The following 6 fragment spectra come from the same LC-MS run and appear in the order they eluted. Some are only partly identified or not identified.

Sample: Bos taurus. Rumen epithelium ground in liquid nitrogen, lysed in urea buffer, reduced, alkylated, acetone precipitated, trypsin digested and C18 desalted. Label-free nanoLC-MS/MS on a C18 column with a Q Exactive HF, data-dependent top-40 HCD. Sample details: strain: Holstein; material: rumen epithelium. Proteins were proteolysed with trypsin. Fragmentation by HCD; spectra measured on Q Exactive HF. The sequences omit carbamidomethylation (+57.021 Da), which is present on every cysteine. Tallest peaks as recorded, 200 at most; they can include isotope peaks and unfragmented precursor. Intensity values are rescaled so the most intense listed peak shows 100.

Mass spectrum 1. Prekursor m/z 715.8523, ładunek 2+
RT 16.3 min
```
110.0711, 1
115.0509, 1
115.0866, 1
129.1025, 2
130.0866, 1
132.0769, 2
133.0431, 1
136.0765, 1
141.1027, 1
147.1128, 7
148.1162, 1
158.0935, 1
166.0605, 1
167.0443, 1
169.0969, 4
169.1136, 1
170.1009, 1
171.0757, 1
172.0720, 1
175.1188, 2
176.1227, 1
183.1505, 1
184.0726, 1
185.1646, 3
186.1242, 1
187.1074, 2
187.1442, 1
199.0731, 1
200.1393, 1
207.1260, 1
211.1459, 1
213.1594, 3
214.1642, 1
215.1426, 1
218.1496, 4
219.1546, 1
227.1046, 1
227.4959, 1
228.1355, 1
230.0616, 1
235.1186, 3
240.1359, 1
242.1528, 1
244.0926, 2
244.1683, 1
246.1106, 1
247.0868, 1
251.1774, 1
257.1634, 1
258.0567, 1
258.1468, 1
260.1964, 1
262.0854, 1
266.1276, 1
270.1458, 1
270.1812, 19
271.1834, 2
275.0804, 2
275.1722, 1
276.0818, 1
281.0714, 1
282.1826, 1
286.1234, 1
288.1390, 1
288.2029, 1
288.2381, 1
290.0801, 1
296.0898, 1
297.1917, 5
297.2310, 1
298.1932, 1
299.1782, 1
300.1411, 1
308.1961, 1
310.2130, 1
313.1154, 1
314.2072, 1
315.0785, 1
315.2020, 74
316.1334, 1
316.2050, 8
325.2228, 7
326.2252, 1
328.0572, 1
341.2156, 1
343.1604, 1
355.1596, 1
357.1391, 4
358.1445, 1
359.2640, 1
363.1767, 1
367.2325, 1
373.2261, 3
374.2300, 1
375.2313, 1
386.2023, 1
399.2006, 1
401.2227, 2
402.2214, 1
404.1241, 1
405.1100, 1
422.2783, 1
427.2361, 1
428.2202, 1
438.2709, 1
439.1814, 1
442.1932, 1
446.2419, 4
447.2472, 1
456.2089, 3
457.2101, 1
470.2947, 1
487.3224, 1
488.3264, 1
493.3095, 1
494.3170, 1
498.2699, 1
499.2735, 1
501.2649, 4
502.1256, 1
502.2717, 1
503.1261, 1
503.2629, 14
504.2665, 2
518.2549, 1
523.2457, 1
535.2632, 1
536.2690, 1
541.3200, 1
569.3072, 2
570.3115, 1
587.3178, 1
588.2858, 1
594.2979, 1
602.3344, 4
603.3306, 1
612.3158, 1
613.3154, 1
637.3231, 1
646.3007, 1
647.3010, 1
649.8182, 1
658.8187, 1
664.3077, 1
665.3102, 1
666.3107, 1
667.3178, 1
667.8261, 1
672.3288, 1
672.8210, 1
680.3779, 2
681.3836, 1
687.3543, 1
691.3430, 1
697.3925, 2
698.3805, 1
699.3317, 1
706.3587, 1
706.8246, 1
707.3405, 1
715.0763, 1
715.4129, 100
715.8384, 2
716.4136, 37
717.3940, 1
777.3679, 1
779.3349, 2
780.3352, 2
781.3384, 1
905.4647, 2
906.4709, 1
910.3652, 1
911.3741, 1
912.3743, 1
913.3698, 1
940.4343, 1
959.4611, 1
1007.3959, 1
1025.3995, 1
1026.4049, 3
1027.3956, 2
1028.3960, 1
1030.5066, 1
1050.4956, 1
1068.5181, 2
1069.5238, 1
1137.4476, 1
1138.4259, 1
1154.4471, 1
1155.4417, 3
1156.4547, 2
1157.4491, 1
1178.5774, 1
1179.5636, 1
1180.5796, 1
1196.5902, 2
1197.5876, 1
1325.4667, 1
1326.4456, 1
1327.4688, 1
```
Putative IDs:
1. PHQYPALTPEQK + a sodium ion in place of a proton (+21.982 Da) (site open), 40%
Neutral mass: 1429.690 Da
Identified fragments: 147.11 is y1+ | 275.17 is y2+ | 523.25 is y4+ | 905.46 is y8+ | 1068.52 is y9+ | 1196.59 is y10+ | 667.32 is y11++ | 235.12 is b2+ | 363.18 is b3+ | 503.26 is b9++ | 129.10 is y1-H2O+ | 130.09 is y1-NH3+ | 258.15 is y2-NH3+ | 1178.58 is y10-H2O+ | 1179.56 is y10-NH3+ | 658.82 is y11-NH3++ | 207.13 is a2+ | 707.34 is prec-NH3++ | 110.07 is imm H | 136.08 is imm Y | 148.12 is y1+ M+1 | 906.47 is y8+ M+1 | 1069.52 is y9+ M+1 | 1197.59 is y10+ M+1

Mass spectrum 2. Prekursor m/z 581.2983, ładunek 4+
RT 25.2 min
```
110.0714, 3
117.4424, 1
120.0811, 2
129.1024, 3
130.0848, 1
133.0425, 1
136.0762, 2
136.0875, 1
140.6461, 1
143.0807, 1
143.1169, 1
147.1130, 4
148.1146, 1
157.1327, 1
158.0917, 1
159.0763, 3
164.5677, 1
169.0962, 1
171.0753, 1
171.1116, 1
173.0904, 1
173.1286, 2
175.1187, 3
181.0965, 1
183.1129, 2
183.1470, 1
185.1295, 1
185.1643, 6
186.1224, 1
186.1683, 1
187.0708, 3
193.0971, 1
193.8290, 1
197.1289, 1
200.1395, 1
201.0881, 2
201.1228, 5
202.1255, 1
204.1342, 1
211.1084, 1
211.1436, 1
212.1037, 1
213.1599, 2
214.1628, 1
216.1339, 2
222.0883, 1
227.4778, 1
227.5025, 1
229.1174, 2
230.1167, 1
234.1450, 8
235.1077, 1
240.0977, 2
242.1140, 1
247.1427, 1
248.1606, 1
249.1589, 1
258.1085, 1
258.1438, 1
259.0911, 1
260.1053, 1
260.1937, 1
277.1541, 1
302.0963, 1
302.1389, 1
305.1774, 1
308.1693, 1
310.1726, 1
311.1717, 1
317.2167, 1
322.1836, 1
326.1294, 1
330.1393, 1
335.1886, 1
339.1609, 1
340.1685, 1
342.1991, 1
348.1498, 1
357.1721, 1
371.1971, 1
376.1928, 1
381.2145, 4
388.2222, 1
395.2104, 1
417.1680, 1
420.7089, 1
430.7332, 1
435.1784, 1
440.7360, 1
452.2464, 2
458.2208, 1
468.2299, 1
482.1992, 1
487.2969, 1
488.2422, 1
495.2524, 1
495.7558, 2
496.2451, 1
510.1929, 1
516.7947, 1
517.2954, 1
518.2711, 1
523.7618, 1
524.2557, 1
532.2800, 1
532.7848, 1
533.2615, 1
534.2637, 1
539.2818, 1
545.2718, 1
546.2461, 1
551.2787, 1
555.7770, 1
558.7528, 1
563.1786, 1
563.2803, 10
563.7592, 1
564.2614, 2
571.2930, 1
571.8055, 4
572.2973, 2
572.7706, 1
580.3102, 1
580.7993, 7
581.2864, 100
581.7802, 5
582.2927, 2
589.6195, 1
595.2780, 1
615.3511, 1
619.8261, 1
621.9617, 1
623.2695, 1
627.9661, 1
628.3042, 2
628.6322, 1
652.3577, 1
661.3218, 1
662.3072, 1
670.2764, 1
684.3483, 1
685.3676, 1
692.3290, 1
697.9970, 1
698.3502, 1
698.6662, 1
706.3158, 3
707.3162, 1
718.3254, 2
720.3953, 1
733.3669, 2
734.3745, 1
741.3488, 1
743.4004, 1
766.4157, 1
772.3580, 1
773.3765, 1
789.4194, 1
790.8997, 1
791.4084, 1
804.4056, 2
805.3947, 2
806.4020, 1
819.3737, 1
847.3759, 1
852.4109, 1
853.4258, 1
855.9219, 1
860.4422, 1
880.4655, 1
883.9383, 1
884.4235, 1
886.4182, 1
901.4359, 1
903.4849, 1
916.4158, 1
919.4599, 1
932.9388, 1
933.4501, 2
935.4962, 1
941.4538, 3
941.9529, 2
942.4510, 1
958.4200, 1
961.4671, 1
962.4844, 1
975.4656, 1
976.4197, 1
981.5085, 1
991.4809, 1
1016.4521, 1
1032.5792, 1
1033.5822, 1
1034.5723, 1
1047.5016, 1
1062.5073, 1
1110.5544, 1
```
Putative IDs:
1. LVEVN(deam)GENVEKETHQQVVNR, 75%
2. LVEVNGEN(deam)VEKETHQQVVNR, 10%
The site of the modification is ambiguous.
Neutral mass: 2321.164 Da
Identified fragments for the first candidate: 175.12 is y1+ | 388.22 is y3+ | 487.30 is y4+ | 615.35 is y5+ | 743.40 is y6+ | 880.47 is y7+ | 440.74 is y7++ | 981.51 is y8+ | 1110.55 is y9+ | 555.78 is y9++ | 619.83 is y10++ | 684.35 is y11++ | 790.90 is y13++ | 883.94 is y15++ | 589.62 is y15+++ | 941.45 is y16++ | 627.97 is y16+++ | 213.16 is b2+ | 342.20 is b3+ | 158.09 is y1-NH3+ | 371.20 is y3-NH3+ | 932.94 is y16-NH3++ | 662.31 is b12-H2O++ | 185.16 is a2+ | 110.07 is imm H | 186.17 is a2+ M+1 | 214.16 is b2+ M+1 | 628.30 is y16+++ M+1 | 791.41 is y13++ M+1 | 941.95 is y16++ M+1 | 942.45 is y16++ M+2

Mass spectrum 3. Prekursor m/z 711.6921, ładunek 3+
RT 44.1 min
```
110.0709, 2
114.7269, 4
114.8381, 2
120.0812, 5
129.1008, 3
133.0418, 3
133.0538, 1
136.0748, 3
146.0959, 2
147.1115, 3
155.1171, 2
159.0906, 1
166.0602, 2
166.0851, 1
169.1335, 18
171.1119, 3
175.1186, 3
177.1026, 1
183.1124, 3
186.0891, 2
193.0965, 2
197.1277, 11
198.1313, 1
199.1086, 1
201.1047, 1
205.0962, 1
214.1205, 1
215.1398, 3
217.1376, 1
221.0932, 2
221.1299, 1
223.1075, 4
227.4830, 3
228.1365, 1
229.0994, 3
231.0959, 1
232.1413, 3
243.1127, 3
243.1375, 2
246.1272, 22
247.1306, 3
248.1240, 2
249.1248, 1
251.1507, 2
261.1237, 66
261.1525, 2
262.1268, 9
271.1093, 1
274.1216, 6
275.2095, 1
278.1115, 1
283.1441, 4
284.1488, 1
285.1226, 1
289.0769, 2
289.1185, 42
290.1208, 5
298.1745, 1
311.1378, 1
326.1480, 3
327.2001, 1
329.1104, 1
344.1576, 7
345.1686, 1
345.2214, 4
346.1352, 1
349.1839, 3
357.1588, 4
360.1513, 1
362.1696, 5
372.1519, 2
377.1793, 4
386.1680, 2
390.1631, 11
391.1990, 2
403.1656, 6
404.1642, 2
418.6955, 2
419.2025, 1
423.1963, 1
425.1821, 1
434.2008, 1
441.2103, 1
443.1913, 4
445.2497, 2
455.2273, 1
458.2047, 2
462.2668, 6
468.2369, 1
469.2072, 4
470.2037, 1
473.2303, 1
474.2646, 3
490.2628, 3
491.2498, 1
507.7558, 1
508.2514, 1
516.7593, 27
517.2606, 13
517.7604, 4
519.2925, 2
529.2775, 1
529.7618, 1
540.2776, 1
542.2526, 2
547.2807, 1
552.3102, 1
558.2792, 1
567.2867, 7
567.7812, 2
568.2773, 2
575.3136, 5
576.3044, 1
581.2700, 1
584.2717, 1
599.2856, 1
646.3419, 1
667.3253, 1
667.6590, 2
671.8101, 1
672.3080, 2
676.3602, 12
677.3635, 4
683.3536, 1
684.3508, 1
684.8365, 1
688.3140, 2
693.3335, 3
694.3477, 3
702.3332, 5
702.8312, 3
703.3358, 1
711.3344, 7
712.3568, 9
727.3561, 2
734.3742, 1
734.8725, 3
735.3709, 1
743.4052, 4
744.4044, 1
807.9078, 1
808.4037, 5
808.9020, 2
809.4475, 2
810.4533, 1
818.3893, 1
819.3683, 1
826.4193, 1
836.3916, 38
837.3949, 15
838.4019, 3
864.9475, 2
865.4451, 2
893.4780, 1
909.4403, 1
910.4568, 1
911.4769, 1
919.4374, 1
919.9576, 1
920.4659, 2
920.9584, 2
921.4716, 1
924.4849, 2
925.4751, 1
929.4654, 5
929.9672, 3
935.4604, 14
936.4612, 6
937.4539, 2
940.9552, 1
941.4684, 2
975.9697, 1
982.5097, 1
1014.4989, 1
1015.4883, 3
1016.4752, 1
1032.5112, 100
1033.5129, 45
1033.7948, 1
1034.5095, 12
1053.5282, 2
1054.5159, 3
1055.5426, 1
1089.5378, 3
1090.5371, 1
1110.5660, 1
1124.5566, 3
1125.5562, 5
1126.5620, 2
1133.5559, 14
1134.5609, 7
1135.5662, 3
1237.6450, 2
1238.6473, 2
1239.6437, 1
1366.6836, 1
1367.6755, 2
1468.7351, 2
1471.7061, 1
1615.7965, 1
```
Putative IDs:
1. LFSHPRDFTPVCTTELGR, 99%
Chemical formula: C94H145N27O28S
Backbone bonds with an ion: 10 of 17
Neutral mass: 2132.054 Da
Identified fragments: 175.12 is y1+ | 232.14 is y2+ | 345.22 is y3+ | 474.26 is y4+ | 575.31 is y5+ | 676.36 is y6+ | 836.39 is y7+ | 418.70 is y7++ | 935.46 is y8+ | 468.24 is y8++ | 1032.51 is y9+ | 516.76 is y9++ | 1133.56 is y10+ | 567.29 is y10++ | 818.39 is y7-H2O+ | 819.37 is y7-NH3+ | 1014.50 is y9-H2O+ | 1015.49 is y9-NH3+ | 507.76 is y9-H2O++ | 298.17 is internal TPV | 357.16 is internal PVC | 419.20 is internal RDF | 458.20 is internal TPVC | 110.07 is imm H | 120.08 is imm F | 133.04 is imm C(cam) | 517.26 is y9++ M+1 | 517.76 is y9++ M+2 | 677.36 is y6+ M+1 | 837.39 is y7+ M+1 | 838.40 is y7+ M+2 | 936.46 is y8+ M+1 | 1033.51 is y9+ M+1 | 1034.51 is y9+ M+2 | 1134.56 is y10+ M+1 | 1135.57 is y10+ M+2

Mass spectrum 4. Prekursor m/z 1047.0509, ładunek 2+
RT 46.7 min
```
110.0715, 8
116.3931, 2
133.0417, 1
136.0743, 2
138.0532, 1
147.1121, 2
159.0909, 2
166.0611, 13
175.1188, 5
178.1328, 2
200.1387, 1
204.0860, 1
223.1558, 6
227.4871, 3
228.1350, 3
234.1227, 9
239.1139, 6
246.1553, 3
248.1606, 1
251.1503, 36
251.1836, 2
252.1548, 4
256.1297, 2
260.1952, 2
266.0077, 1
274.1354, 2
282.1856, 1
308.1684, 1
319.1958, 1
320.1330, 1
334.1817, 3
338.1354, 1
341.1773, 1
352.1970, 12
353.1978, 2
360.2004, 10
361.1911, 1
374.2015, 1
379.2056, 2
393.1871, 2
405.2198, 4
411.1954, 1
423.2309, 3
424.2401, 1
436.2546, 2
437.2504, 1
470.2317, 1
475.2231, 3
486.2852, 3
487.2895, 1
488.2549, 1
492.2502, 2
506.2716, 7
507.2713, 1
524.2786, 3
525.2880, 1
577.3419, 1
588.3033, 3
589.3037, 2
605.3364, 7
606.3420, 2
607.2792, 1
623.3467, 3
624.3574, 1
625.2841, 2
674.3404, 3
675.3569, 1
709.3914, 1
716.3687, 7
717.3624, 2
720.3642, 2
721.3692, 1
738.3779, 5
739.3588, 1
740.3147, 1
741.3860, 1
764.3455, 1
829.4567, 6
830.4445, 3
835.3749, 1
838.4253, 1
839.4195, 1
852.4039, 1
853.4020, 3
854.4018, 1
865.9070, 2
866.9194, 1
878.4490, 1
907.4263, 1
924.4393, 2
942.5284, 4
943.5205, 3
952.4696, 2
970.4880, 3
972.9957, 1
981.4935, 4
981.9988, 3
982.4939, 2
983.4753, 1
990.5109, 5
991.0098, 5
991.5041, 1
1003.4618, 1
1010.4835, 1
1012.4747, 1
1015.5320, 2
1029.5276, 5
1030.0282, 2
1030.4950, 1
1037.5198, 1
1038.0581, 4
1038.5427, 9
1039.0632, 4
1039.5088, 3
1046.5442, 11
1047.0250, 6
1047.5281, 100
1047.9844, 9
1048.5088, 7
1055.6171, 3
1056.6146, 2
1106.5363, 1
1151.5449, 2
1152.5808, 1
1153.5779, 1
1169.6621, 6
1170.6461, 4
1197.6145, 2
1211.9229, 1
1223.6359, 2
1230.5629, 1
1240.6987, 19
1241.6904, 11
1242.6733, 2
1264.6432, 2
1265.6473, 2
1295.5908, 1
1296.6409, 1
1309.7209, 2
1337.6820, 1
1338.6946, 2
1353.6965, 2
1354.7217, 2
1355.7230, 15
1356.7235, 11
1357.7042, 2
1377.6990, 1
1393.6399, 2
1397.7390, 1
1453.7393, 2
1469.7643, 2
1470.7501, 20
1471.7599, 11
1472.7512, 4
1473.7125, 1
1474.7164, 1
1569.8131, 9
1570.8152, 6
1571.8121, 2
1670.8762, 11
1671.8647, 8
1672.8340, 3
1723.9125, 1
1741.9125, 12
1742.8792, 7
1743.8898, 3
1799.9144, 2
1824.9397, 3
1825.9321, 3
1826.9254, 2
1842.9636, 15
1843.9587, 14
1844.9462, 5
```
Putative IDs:
1. IHTATVDN(deam)ANLLLQIDNAR, 99%
Chemical formula: C89H149N27O31
Backbone bonds with an ion: 18 of 18
Neutral mass: 2092.087 Da
Identified fragments: 175.12 is y1+ | 246.16 is y2+ | 360.20 is y3+ | 475.22 is y4+ | 588.30 is y5+ | 716.37 is y6+ | 829.46 is y7+ | 942.53 is y8+ | 1055.62 is y9+ | 1169.66 is y10+ | 1240.70 is y11+ | 1355.72 is y12+ | 1470.75 is y13+ | 1569.81 is y14+ | 1670.88 is y15+ | 1741.91 is y16+ | 1842.96 is y17+ | 990.51 is y18++ | 251.15 is b2+ | 352.20 is b3+ | 423.23 is b4+ | 524.28 is b5+ | 623.35 is b6+ | 738.38 is b7+ | 853.40 is b8+ | 924.44 is b9+ | 1151.54 is b11+ | 1264.64 is b12+ | 1338.69 is y12-NH3+ | 1453.74 is y13-NH3+ | 1723.91 is y16-H2O+ | 1824.94 is y17-H2O+ | 1825.93 is y17-NH3+ | 981.49 is y18-H2O++ | 334.18 is b3-H2O+ | 405.22 is b4-H2O+ | 506.27 is b5-H2O+ | 605.34 is b6-H2O+ | 720.36 is b7-H2O+ | 907.43 is b9-NH3+ | 223.16 is a2+ | 1038.06 is prec-H2O++ | 1038.54 is prec-NH3++ | 200.14 is internal NL-CO | 228.14 is internal NL | 239.11 is internal HT | 411.20 is internal HTAT | 110.07 is imm H | 252.15 is b2+ M+1 | 353.20 is b3+ M+1 | 507.27 is b5-H2O+ M+1 | 589.30 is y5+ M+1 | 606.34 is b6-H2O+ M+1 | 721.37 is b7-H2O+ M+1 | 854.40 is b8+ M+1 | 982.00 is y18-H2O++ M+1 | 982.49 is y18-H2O++ M+2 | 991.01 is y18++ M+1 | 991.50 is y18++ M+2 | 1056.61 is y9+ M+1 | 1265.65 is b12+ M+1 | 1356.72 is y12+ M+1 | 1471.76 is y13+ M+1 | 1472.75 is y13+ M+2 | 1570.82 is y14+ M+1 | 1571.81 is y14+ M+2 | 1826.93 is y17-NH3+ M+1 | 1843.96 is y17+ M+1

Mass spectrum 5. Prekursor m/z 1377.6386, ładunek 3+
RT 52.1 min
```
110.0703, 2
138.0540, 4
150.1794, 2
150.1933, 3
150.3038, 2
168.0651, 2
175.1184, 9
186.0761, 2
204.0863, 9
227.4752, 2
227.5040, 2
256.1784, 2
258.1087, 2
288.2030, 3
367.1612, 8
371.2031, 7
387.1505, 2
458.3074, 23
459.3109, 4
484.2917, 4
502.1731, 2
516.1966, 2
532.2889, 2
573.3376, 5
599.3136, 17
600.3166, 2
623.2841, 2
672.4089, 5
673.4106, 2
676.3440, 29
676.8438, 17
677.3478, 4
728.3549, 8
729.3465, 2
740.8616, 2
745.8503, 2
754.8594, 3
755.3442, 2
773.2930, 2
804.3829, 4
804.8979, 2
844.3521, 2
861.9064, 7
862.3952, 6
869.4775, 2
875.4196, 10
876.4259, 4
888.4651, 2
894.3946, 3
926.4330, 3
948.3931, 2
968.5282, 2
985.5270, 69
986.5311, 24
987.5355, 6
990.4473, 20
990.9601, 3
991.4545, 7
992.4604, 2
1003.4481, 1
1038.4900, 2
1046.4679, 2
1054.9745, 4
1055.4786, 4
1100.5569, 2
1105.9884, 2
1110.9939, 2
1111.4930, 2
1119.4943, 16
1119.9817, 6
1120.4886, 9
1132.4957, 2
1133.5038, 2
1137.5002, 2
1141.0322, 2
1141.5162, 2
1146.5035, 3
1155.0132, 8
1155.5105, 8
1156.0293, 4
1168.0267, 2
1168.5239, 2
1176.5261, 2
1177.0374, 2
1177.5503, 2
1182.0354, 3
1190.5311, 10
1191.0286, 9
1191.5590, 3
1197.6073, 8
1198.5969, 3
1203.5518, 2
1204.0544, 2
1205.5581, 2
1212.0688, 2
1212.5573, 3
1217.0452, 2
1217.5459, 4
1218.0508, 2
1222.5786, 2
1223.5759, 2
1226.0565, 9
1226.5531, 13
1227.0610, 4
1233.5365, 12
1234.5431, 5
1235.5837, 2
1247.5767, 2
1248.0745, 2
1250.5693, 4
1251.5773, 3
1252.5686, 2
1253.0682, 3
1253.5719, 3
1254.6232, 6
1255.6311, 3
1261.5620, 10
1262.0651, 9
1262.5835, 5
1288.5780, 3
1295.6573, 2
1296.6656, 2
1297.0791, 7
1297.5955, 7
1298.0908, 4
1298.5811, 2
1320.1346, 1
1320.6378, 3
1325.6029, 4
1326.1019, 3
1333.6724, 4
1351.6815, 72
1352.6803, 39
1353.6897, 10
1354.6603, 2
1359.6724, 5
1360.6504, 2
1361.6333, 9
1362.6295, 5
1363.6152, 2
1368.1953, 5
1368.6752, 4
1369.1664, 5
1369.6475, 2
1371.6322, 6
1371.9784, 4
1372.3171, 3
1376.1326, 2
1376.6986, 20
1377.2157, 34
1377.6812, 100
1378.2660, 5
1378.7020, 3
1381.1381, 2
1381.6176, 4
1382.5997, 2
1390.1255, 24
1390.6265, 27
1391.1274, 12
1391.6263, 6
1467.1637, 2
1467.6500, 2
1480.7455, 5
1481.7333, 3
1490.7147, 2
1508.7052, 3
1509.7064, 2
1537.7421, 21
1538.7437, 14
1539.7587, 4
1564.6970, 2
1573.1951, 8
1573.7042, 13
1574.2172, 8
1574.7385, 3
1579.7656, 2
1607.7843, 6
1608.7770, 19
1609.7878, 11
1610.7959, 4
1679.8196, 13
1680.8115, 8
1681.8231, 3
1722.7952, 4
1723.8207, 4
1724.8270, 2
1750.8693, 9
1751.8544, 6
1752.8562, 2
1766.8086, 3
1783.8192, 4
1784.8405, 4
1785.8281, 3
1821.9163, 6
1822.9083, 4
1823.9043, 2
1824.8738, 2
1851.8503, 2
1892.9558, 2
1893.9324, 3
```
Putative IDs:
1. RVDIDEFDENKFVDEQEEAAAAAGEPGPDPSEVDGLLR via the M+1 peak, 99%
Chemical formula: C176H269N47O68
Backbone bonds with an ion: 33 of 37
Neutral mass: 4129.894 Da (M+1 peak)
Identified fragments: 175.12 is y1+ | 288.20 is y2+ | 458.31 is y4+ | 573.34 is y5+ | 672.41 is y6+ | 888.47 is y8+ | 985.53 is y9+ | 1100.56 is y10+ | 1197.61 is y11+ | 1254.62 is y12+ | 1351.68 is y13+ | 676.34 is y13++ | 1480.75 is y14+ | 740.86 is y14++ | 1537.74 is y15+ | 1608.78 is y16+ | 804.90 is y16++ | 1679.82 is y17+ | 1750.87 is y18+ | 1821.92 is y19+ | 1892.96 is y20+ | 256.18 is b2+ | 371.20 is b3+ | 484.29 is b4+ | 599.31 is b5+ | 728.35 is b6+ | 875.42 is b7+ | 990.45 is b8+ | 1119.49 is b9+ | 1233.54 is b10+ | 1361.63 is b11+ | 1508.71 is b12+ | 754.86 is b12++ | 1607.78 is b13+ | 804.38 is b13++ | 1722.80 is b14+ | 861.91 is b14++ | 1851.85 is b15+ | 926.43 is b15++ | 1054.97 is b17++ | 1155.01 is b19++ | 1190.53 is b20++ | 1226.06 is b21++ | 1261.56 is b22++ | 1297.08 is b23++ | 1325.60 is b24++ | 1390.13 is b25++ | 1467.16 is b27++ | 1573.20 is b29++ | 1333.67 is y13-H2O+ | 1490.71 is b12-H2O+ | 745.85 is b12-H2O++ | 1046.47 is b17-NH3++ | 1110.99 is b18-NH3++ | 1146.50 is b19-NH3++ | 1182.04 is b20-NH3++ | 1217.05 is b21-H2O++ | 1217.55 is b21-NH3++ | 1288.58 is b23-NH3++ | 1381.14 is b25-H2O++ | 1381.62 is b25-NH3++ | 1564.70 is b29-NH3++ | 1579.77 is a13+ | 1371.63 is prec-NH3+++ | 258.11 is internal EQ | 367.16 is internal PGPD | 387.15 is internal EQE | 516.20 is internal EQEE | 459.31 is y4+ M+1 | 600.32 is b5+ M+1 | 673.41 is y6+ M+1 | 676.84 is y13++ M+1 | 677.35 is y13++ M+2 | 876.43 is b7+ M+1 | 986.53 is y9+ M+1 | 987.54 is y9+ M+2 | 991.45 is b8+ M+1 | 992.46 is b8+ M+2 | 1055.48 is b17++ M+1 | 1111.49 is b18-NH3++ M+1 | 1120.49 is b9+ M+1 | 1155.51 is b19++ M+1 | 1191.03 is b20++ M+1 | 1218.05 is b21-NH3++ M+1 | 1226.55 is b21++ M+1 | 1227.06 is b21++ M+2 | 1234.54 is b10+ M+1 | 1255.63 is y12+ M+1 | 1262.07 is b22++ M+1 | 1326.10 is b24++ M+1 | 1352.68 is y13+ M+1 | 1353.69 is y13+ M+2 | 1362.63 is b11+ M+1 | 1371.98 is prec-NH3+++ M+1 | 1372.32 is prec-NH3+++ M+2 | 1390.63 is b25++ M+1 | 1391.13 is b25++ M+2 | 1391.63 is b25++ M+3 | 1509.71 is b12+ M+1 | 1538.74 is y15+ M+1 | 1539.76 is y15+ M+2 | 1573.70 is b29++ M+1 | 1574.22 is b29++ M+2 | 1609.79 is y16+ M+1 | 1610.80 is y16+ M+2 | 1680.81 is y17+ M+1 | 1681.82 is y17+ M+2 | 1822.91 is y19+ M+1 | 1823.90 is y19+ M+2

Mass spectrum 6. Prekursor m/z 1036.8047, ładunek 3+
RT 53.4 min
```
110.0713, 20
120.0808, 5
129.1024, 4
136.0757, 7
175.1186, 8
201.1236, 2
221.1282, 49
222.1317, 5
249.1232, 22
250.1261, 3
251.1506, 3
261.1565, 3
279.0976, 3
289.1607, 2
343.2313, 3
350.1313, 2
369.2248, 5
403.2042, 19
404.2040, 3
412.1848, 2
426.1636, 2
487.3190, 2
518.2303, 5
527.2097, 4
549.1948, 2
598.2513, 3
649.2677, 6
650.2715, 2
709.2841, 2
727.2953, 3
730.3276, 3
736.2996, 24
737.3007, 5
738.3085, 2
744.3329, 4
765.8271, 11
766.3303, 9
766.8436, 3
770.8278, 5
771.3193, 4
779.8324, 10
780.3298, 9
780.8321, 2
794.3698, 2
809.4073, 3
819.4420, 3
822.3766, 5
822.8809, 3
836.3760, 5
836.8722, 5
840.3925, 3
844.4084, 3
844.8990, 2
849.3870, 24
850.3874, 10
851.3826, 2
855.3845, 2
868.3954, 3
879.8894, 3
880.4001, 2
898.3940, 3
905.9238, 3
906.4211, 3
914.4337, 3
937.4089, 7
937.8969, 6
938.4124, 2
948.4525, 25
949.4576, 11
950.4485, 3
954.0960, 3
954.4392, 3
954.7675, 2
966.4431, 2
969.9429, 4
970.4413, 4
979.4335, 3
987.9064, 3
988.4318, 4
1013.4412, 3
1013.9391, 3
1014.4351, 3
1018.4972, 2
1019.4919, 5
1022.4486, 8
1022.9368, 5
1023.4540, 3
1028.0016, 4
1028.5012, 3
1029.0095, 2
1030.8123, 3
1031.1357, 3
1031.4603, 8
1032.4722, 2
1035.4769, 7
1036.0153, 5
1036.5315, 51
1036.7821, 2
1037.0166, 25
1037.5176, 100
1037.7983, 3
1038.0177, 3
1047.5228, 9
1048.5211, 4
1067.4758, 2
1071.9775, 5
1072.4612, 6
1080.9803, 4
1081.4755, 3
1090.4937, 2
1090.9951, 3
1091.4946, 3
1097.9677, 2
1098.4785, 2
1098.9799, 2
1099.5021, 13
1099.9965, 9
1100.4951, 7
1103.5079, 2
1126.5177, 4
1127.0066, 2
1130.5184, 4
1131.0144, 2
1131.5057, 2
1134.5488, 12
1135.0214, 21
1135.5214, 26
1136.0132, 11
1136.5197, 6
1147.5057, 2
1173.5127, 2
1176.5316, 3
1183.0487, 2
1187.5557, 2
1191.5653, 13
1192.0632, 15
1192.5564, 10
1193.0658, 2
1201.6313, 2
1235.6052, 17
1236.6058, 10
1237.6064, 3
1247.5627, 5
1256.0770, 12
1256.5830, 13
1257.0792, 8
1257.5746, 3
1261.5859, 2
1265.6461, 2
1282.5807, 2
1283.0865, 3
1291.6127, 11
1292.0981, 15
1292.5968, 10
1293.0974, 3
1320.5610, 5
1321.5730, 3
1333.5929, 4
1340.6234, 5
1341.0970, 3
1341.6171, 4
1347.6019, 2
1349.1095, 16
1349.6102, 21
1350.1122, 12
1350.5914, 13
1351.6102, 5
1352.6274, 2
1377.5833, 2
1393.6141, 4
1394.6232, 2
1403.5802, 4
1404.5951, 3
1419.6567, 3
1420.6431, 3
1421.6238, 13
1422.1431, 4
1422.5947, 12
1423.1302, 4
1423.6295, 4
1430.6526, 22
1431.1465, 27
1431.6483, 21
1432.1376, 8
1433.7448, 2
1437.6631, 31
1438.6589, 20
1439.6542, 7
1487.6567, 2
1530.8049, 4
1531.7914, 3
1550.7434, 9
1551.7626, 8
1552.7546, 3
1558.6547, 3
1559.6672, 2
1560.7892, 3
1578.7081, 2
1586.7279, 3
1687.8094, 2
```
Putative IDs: not identified
Neutral mass: 3107.392 Da